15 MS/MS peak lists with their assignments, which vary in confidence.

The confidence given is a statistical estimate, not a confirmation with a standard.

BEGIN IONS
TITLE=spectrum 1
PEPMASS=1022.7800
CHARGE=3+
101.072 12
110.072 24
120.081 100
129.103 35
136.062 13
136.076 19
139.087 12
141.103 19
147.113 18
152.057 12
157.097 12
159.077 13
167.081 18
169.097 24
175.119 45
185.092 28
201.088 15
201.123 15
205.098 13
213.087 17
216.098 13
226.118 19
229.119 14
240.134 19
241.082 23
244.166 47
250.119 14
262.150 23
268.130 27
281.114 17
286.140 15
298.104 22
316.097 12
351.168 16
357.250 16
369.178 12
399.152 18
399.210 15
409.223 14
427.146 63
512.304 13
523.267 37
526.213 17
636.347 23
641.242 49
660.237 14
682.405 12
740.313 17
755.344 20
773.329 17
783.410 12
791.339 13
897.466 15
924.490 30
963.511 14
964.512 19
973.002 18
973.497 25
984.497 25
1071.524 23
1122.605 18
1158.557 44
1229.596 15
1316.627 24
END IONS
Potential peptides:
  MDS(+79.97)FNTIGFAEPSTTASASSSNFINFSR (possible)
  MDSFNT(+79.97)IGFAEPSTTASASSSNFINFSR (possible)
The doubt is over which residue is modified.
Organism: Neurospora crassa
Peak labels (best match):
120.081 → Imm-F
175.119 → y1
262.150 → y2
268.130 → int PST-H2O
286.140 → int PST
316.097 → b3-H3PO4
409.223 → y3
523.267 → y4
636.347 → y5
783.410 → y6
791.339 → b7-H3PO4
897.466 → y7
984.497 → y8
1071.524 → y9
1158.557 → y10
1229.596 → y11
1316.627 → y12

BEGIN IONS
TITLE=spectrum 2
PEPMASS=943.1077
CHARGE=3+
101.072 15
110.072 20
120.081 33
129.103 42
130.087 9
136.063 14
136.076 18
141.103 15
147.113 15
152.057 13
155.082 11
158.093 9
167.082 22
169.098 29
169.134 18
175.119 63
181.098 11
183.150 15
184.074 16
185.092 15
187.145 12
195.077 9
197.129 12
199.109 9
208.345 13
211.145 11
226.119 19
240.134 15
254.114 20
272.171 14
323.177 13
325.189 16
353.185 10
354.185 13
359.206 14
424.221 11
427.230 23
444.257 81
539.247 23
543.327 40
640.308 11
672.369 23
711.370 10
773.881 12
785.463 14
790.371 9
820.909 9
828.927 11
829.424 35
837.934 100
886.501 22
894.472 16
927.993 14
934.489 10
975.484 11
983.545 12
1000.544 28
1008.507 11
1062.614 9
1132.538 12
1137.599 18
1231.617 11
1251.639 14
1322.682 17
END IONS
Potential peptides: no confident match

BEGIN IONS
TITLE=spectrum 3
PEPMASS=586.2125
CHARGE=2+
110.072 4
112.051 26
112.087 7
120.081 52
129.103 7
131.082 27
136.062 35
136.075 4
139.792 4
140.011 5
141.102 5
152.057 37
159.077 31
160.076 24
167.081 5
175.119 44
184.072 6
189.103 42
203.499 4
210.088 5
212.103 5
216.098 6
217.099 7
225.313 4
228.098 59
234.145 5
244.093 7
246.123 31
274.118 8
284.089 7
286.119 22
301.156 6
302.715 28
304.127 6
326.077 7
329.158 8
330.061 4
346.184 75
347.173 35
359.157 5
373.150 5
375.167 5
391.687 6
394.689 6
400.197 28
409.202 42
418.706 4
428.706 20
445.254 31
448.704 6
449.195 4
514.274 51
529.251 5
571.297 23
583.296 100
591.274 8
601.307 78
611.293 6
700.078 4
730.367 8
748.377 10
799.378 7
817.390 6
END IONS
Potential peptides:
  TGS(+79.97)FSS(+79.97)VGNR (probable)
Chemical formula: C41H68N14O22P2
Organism: Neurospora crassa
Residues whose order the peaks leave open: T1-G2, F4-S6, G8-N9
Peak labels:
112.087 → Imm-R-NH3
120.081 → Imm-F
131.082 → a2
159.077 → b2
175.119 → y1
228.098 → b3-H3PO4
301.156 → y6-H3PO4 2+
326.077 → b3
329.158 → y3-NH3
346.184 → y3
375.167 → b4-H3PO4
445.254 → y4
514.274 → y5-H3PO4
601.307 → y6-H3PO4
748.377 → y7-H3PO4

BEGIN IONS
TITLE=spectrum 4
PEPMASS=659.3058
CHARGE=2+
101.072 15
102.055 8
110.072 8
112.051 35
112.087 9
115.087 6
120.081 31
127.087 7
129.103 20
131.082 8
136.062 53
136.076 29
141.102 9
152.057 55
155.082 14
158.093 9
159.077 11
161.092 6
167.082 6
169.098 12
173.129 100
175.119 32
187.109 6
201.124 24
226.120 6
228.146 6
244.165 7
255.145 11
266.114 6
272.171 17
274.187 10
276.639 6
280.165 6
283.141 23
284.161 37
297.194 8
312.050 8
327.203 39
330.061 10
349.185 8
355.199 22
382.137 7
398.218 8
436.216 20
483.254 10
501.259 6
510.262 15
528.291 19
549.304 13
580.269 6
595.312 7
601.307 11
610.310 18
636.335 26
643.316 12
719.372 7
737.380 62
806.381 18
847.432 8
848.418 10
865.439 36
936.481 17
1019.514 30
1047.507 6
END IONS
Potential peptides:
  SIT(+79.97)AQTSLSSSR (confident)
Chemical formula: C49H89N16O24P
Organism: Neurospora crassa
Residues whose order the peaks leave open: S1-I2
Peak labels:
101.072 → Imm-Q
112.087 → Imm-R-NH3
158.093 → y1-NH3
173.129 → a2
175.119 → y1
201.124 → b2
284.161 → b3-H3PO4
349.185 → y3
355.199 → b4-H3PO4
382.137 → b3
436.216 → y4
483.254 → b5-H3PO4
510.262 → y10-H3PO4 2+
549.304 → y5
610.310 → parent-H3PO4 2+
636.335 → y6
719.372 → y7-H2O
737.380 → y7
847.432 → y8-H2O
848.418 → y8-NH3
865.439 → y8
936.481 → y9
1019.514 → y10-H3PO4

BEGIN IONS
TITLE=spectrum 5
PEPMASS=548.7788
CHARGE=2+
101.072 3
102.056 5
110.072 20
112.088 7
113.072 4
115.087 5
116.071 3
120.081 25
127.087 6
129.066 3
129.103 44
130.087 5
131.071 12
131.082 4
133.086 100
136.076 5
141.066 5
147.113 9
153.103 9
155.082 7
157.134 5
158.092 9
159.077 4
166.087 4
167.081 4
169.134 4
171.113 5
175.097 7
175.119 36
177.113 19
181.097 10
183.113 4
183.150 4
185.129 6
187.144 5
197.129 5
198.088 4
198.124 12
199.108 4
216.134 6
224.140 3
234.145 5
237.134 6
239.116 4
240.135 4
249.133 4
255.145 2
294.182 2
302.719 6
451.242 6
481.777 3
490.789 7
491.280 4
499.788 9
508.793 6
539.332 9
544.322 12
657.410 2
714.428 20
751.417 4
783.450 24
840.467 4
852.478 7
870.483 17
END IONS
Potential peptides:
  KSS(+79.97)GLGQALR (confident)
Chemical formula: C42H78N15O17P
Organism: Neurospora crassa
Residues whose order the peaks leave open: K1-S2, G6-L9
Peak labels:
101.072 → Imm-Q
112.088 → Imm-R-NH3
158.092 → y1-NH3
175.119 → y1
198.124 → b2-H2O
199.108 → b2-NH3
216.134 → b2
499.788 → parent-H3PO4 2+
544.322 → y5
657.410 → y6
714.428 → y7
783.450 → y8-H3PO4
870.483 → y9-H3PO4

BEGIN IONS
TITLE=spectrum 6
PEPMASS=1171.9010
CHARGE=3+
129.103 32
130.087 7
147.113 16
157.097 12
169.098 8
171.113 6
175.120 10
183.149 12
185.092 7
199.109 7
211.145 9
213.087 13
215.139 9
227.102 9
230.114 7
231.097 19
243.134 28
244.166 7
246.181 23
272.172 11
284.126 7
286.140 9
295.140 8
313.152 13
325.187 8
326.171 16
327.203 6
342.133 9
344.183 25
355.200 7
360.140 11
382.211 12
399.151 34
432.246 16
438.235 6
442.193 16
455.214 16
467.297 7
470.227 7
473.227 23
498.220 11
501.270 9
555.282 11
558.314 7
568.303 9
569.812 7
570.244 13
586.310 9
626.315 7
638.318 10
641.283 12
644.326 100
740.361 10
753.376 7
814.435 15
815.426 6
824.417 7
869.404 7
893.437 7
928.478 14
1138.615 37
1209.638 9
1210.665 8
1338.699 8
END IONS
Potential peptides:
  IETELPSQEQAVESVT(+79.97)PTGVEAPLNGLPDADVK (possible)
  IETELPSQEQAVESVTPT(+79.97)GVEAPLNGLPDADVK (unlikely)
  IETELPSQEQAVES(+79.97)VTPTGVEAPLNGLPDADVK (unlikely)
  IETELPS(+79.97)QEQAVESVTPTGVEAPLNGLPDADVK (unlikely)
The doubt is over which residue is modified.
Organism: Neurospora crassa
Peak labels (best match):
129.103 → y1-H2O
130.087 → y1-NH3
147.113 → y1
157.097 → int GV
169.098 → int AP
171.113 → int AV
183.149 → int LP-CO
185.092 → int PS
199.109 → int PT
211.145 → int LP
213.087 → int PD
215.139 → a2
231.097 → int ET
243.134 → b2
246.181 → y2
284.126 → int PDA
286.140 → int GVE
295.140 → int PSQ-H2O
313.152 → int PSQ
325.187 → int PLN
326.171 → b3-H2O
342.133 → int ETE-H2O
344.183 → b3
355.200 → int PTGV
360.140 → int ETE
382.211 → int PLNG
399.151 → int PDAD
432.246 → y4
442.193 → int PSQE
455.214 → b4-H2O
473.227 → b4
498.220 → int PDADV
555.282 → int PTGVEA
558.314 → a5
568.303 → b5-H2O
569.812 → y11 2+
586.310 → b5
626.315 → y6-H2O
644.326 → y6
814.435 → y8
928.478 → y9
1138.615 → y11
1209.638 → y12
1338.699 → y13

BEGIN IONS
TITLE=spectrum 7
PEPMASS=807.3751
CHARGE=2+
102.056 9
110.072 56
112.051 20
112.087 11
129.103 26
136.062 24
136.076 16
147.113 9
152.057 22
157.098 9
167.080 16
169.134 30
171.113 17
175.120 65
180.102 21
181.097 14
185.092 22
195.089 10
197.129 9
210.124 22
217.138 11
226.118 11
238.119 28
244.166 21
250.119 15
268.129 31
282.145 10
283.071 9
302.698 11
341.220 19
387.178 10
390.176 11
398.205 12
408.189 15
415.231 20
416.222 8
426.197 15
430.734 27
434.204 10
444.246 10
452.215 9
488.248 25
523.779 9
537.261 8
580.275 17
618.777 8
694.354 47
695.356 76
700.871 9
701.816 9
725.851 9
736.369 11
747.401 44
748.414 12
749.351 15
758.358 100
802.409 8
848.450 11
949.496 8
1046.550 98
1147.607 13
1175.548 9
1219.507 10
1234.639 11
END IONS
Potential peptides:
  TT(+79.97)PSTPTTPLSSTSR (probable)
  T(+79.97)TPSTPTTPLSSTSR (unlikely)
The doubt is over which residue is modified.
Chemical formula: C63H109N18O29P
Organism: Neurospora crassa
Residues whose order the peaks leave open: T1-T2, P9-L10, S11-S14
Peak labels (best match):
112.087 → Imm-R-NH3
175.120 → y1
185.092 → b2-H3PO4
282.145 → b3-H3PO4
283.071 → b2
416.222 → y8-NH3 2+
523.779 → y10 2+
537.261 → y5
747.401 → y7
848.450 → y8
949.496 → y9
1046.550 → y10
1147.607 → y11
1234.639 → y12

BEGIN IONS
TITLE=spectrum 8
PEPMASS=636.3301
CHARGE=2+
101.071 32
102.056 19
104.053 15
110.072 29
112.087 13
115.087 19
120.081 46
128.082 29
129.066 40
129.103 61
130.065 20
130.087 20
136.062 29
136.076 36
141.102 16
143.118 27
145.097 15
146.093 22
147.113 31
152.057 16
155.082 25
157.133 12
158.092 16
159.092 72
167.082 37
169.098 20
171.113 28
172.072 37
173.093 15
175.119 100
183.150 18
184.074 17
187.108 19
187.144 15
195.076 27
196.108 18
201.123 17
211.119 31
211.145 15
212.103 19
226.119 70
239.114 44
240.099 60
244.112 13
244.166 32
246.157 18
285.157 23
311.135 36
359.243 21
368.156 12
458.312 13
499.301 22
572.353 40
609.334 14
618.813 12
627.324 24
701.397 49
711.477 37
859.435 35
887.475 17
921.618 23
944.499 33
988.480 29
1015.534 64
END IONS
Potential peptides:
  QQAGWENVLAR (confident)
Chemical formula: C55H86N18O17
Organism: Neurospora crassa
Residues whose order the peaks leave open: none
Peak labels:
101.071 → a1
102.056 → Imm-E
112.087 → Imm-R-NH3
158.092 → y1-NH3
159.092 → Imm-W
175.119 → y1
239.114 → b2-H2O
240.099 → b2-NH3
246.157 → y2
311.135 → b3-NH3
359.243 → y3
368.156 → b4-NH3
458.312 → y4
572.353 → y5
627.324 → parent-H2O 2+
701.397 → y6
887.475 → y7
944.499 → y8
1015.534 → y9

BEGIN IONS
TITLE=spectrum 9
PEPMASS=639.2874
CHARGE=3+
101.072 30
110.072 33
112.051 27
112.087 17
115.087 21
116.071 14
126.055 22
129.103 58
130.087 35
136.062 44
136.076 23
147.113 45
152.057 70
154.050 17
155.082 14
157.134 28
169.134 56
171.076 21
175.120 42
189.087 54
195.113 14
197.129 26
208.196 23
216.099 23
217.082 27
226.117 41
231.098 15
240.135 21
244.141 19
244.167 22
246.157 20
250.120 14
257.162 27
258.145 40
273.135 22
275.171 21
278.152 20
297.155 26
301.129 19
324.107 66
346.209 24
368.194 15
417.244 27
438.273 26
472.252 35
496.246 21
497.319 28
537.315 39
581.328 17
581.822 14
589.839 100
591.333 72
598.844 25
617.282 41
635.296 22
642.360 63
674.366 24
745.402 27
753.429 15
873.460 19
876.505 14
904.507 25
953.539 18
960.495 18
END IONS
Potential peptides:
  SEPVTESQSGAAT(+79.97)PTFAR (probable)
Chemical formula: C77H123N22O33P
Organism: Neurospora crassa
Residues whose order the peaks leave open: S1-E2, P3-T13, P14-F16
Peak labels:
101.072 → Imm-Q
112.087 → Imm-R-NH3
175.120 → y1
189.087 → a2
217.082 → b2
246.157 → y2
496.246 → b5-H2O
591.333 → y5
674.366 → y6-H3PO4
745.402 → y7-H3PO4
873.460 → y9-H3PO4
960.495 → y10-H3PO4

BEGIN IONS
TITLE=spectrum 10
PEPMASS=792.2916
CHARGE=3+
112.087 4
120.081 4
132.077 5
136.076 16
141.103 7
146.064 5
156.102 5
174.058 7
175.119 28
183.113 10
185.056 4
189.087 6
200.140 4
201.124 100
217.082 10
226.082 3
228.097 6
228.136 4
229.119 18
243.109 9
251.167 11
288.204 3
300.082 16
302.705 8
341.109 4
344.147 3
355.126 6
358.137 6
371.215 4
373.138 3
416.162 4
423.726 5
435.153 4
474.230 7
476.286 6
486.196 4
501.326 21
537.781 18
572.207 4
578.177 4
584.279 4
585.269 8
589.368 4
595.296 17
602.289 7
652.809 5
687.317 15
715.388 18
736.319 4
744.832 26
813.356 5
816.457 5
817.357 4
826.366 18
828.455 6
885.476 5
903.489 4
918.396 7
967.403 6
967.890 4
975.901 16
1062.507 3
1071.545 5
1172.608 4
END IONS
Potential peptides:
  DLDS(+79.97)DYDS(+79.97)DDVEETDIGRR (confident)
Chemical formula: C88H137N25O48P2
Organism: Neurospora crassa
Residues whose order the peaks leave open: D1-L2, S4-S8, V11-E12, E13-D15, I16-R18
Peak labels:
112.087 → Imm-R-NH3
136.076 → Imm-Y
175.119 → y1
189.087 → int TD-CO
201.124 → a2
217.082 → int TD
229.119 → b2
251.167 → y4 2+
344.147 → b3
371.215 → y3-NH3
423.726 → y7 2+
501.326 → y4
537.781 → y9 2+
595.296 → y10 2+
652.809 → y11 2+
687.317 → y12-H3PO4 2+
744.832 → y13-H3PO4 2+
826.366 → y14-H3PO4 2+

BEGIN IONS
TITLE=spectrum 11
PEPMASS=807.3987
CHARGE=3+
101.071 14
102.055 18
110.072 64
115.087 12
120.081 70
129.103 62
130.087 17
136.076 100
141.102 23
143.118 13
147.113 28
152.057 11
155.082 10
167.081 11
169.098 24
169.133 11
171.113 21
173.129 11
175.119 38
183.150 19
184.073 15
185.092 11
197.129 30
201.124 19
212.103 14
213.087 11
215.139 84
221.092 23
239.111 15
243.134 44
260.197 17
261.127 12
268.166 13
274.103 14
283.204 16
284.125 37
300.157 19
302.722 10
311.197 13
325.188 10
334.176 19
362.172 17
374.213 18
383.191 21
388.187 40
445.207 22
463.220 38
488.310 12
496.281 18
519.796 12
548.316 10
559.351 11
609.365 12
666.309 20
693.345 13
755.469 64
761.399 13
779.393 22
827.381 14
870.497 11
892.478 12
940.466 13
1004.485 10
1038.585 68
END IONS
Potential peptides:
  M(+15.99)LIYSDIITGDEIISDSYDLK (probable)
Chemical formula: C107H170N22O39S
Organism: Neurospora crassa
Residues whose order the peaks leave open: M1-L2, Y4-I13, S15-D19
Peak labels:
102.055 → Imm-E
129.103 → y1-H2O
130.087 → y1-NH3
136.076 → Imm-Y
147.113 → y1
197.129 → b2-CH4SO
260.197 → y2
261.127 → b2
374.213 → b3
827.381 → y7
940.466 → y8

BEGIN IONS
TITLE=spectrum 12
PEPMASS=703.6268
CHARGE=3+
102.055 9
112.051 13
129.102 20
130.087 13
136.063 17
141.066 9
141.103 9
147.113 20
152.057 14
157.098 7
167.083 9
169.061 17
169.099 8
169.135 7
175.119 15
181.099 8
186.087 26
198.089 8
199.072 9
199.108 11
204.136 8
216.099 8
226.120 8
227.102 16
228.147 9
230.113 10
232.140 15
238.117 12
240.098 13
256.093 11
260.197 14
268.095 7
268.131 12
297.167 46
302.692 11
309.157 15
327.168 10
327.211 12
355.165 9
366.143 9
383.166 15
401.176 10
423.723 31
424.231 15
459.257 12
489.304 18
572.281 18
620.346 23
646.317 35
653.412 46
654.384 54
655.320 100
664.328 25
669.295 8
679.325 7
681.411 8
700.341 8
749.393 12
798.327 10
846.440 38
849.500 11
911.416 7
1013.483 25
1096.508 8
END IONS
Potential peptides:
  TNSY(+79.97)AGSVNGLNGDGAASMSR (unlikely)
  TNS(+79.97)YAGSVNGLNGDGAASMSR (unlikely)
  TNSYAGS(+79.97)VNGLNGDGAASMSR (unlikely)
  TNSYAGSVNGLNGDGAAS(+79.97)MSR (unlikely)
The doubt is over which residue is modified.
Peak labels (best match):
175.119 → y1
198.089 → b2-H2O
199.072 → b2-NH3
216.099 → b2
679.325 → y7

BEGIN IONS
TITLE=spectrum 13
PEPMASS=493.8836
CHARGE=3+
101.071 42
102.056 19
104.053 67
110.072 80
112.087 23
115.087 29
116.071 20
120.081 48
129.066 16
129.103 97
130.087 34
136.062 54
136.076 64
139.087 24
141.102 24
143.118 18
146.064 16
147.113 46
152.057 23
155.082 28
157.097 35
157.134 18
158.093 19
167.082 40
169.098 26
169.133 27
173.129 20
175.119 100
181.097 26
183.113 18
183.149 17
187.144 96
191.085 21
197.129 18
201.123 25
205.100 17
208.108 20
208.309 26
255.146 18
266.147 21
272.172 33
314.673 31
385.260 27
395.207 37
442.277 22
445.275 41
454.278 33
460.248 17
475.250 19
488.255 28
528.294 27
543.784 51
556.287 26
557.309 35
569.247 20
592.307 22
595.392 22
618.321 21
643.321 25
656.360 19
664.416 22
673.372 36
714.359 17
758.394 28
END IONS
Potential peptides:
  HS(+79.97)AYQVADQQPR (likely)
  HSAY(+79.97)QVADQQPR (unlikely)
The doubt is over which residue is modified.
Organism: Neurospora crassa
Peak labels (best match):
101.071 → Imm-Q
110.072 → Imm-H
112.087 → Imm-R-NH3
136.076 → Imm-Y
158.093 → y1-NH3
175.119 → y1
255.146 → y2-NH3
272.172 → y2
528.294 → y4
569.247 → b5-H3PO4
643.321 → y5
714.359 → y6

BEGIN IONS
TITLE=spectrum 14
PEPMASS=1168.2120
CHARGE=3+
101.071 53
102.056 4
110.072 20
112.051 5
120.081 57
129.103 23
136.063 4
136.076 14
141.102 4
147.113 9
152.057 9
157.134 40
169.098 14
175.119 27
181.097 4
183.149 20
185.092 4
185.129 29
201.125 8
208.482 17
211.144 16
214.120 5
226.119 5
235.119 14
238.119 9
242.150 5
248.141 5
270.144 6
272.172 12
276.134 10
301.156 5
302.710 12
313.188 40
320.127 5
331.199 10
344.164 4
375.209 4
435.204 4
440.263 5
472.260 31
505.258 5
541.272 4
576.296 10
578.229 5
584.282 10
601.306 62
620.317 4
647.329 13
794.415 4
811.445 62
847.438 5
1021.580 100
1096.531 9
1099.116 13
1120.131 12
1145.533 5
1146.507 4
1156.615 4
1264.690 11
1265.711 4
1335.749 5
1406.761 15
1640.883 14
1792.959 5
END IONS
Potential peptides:
  AIQFGFDES(+79.97)PAITHST(+79.97)PHAAGSVPIPIPGSNAR (unlikely)
  AIQFGFDES(+79.97)PAIT(+79.97)HSTPHAAGSVPIPIPGSNAR (unlikely)
  AIQFGFDES(+79.97)PAITHS(+79.97)TPHAAGSVPIPIPGSNAR (unlikely)
  AIQFGFDESPAITHS(+79.97)T(+79.97)PHAAGSVPIPIPGSNAR (unlikely)
The doubt is over which residue is modified.
Peak labels (best match):
101.071 → Imm-Q
102.056 → Imm-E
110.072 → Imm-H
120.081 → Imm-F
141.102 → int PA-CO
157.134 → a2
169.098 → int PA
175.119 → y1
183.149 → int PI-CO
185.129 → b2
211.144 → int PI
235.119 → int PH
242.150 → int IQ
248.141 → int QF-CO
276.134 → int QF
301.156 → y6 2+
313.188 → b3
320.127 → int GFD
584.282 → y6-NH3
601.306 → y6
794.415 → y8-NH3
811.445 → y8
1021.580 → y10
1145.533 → b11-H3PO4
1264.690 → y13
1335.749 → y14
1406.761 → y15
1640.883 → y17

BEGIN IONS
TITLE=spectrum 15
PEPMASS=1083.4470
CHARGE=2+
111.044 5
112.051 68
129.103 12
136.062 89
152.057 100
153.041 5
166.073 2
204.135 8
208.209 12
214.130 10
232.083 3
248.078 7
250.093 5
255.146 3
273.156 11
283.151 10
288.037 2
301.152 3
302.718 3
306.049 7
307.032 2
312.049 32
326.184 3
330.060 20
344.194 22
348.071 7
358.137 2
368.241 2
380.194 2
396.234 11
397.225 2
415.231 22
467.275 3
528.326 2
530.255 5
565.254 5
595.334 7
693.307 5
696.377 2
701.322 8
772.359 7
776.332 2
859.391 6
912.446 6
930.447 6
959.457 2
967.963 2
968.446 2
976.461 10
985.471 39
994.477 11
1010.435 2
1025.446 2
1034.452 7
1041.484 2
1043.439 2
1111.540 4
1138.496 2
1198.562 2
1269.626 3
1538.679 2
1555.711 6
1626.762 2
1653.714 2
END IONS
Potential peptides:
  RGS(+79.97)LAQTSEQASAGNDAAS(+79.97)GK (confident)
Chemical formula: C78H134N28O40P2
Organism: Neurospora crassa
Residues whose order the peaks leave open: R1-G2, S3-A5, T7-E9, A11-N15, A17-S19, G20-K21
Peak labels:
129.103 → y1-H2O
204.135 → y2
214.130 → b2
273.156 → y3-H3PO4
283.151 → b3-H3PO4
301.152 → int AQT
344.194 → y4-H3PO4
358.137 → int AGND
396.234 → b4-H3PO4
415.231 → y5-H3PO4
467.275 → b5-H3PO4
530.255 → y6-H3PO4
565.254 → b5
595.334 → b6-H3PO4
693.307 → b6
696.377 → b7-H3PO4
701.322 → y8-H3PO4
772.359 → y9-H3PO4
776.332 → b7-H2O
859.391 → y10-H3PO4
912.446 → b9-H3PO4
930.447 → y11-H3PO4
1010.435 → b9
1034.452 → parent-H3PO4 2+
1111.540 → b11-H3PO4
1138.496 → b10
1198.562 → b12-H3PO4
1269.626 → b13-H3PO4
1538.679 → b15
1555.711 → b16-H3PO4
1626.762 → b17-H3PO4
1653.714 → b16

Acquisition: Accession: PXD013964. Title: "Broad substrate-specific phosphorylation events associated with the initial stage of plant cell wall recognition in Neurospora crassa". The biological material was derived from Neurospora crassa. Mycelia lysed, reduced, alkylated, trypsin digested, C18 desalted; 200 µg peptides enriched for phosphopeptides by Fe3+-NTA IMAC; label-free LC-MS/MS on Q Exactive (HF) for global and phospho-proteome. Proteins were subjected to digestion with trypsin.